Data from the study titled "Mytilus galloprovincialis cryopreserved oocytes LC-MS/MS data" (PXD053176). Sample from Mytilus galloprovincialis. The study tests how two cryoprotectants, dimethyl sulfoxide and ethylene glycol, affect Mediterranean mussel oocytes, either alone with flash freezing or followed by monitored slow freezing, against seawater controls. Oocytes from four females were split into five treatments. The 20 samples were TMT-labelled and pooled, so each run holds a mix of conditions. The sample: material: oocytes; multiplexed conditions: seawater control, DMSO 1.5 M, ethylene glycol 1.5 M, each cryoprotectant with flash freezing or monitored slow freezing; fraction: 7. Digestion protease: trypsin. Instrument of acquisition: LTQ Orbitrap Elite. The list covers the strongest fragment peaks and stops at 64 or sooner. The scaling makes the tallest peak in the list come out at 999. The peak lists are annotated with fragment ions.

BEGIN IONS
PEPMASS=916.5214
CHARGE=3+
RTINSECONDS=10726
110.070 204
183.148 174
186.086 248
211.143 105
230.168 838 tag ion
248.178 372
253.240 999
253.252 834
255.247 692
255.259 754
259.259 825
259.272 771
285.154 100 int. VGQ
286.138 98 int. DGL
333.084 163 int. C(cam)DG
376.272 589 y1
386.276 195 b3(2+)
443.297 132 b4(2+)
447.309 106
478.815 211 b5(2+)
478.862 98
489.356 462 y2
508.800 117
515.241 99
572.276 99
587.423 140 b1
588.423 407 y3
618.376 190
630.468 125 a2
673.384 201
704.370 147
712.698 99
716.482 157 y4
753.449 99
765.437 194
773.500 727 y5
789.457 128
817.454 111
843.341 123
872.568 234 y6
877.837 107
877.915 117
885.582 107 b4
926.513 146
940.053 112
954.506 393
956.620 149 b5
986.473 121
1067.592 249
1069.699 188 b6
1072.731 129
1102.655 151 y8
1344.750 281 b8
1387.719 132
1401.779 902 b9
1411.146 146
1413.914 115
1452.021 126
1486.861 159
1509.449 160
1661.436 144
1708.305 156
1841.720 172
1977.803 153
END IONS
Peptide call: (tmt)-K(tmt)ALNALC(cam)DGLMTEVGQVLK(tmt) (confident)
Theoretical neutral mass: 2746.5694 Da | Share of listed intensity explained: 37% | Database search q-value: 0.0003 | From protein: Enoyl-CoA hydratase (MGAL_10B090285, A0A8B6H4R2) | Location: 62-80 | Observed mass: 2746.542 Da | Residues the ladder does not order: A2-L3, C7-D8, L10-M11, T12-E13